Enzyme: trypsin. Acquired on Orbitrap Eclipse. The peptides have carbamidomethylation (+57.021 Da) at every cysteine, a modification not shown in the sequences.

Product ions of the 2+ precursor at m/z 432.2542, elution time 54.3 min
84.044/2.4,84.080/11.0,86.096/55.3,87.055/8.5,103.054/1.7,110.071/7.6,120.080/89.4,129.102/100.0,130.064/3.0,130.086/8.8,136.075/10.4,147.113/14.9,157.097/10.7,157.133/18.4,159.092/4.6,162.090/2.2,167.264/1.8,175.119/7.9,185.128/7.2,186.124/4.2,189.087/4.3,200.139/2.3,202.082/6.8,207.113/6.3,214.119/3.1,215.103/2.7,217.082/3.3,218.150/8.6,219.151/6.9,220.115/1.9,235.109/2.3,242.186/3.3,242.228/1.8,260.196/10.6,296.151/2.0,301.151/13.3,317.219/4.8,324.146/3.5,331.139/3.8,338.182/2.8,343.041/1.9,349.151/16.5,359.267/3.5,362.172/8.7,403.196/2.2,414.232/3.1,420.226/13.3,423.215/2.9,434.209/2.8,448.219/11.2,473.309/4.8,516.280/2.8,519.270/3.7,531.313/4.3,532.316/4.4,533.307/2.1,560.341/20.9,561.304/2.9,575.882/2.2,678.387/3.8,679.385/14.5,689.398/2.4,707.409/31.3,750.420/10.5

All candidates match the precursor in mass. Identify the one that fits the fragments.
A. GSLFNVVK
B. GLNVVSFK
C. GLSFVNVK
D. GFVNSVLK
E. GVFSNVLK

GVFSNVLK (E). Count the b and y ions that match: 1 for A, 1 for B, 1 for C, 4 for D and 7 for E.

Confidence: 99%
Matched peaks: immonium K-NH3 at 84.08; immonium L/I at 86.10; immonium N at 87.06; immonium F at 120.08; a2 at 129.10; y1-NH3 at 130.09; y1 at 147.11; b2 at 157.10; internal NV-CO at 186.12; internal SN at 202.08; internal FS-CO at 207.11; internal NV at 214.12; internal FS at 235.11; y2-H2O at 242.19; y2 at 260.20; internal SNV at 301.15; internal FSN-H2O at 331.14; internal FSN at 349.15; y3 at 359.27; internal SNVL at 414.23; internal VFSN at 448.22; y4 at 473.31; y5 at 560.34; y6-H2O at 689.40; y6 at 707.41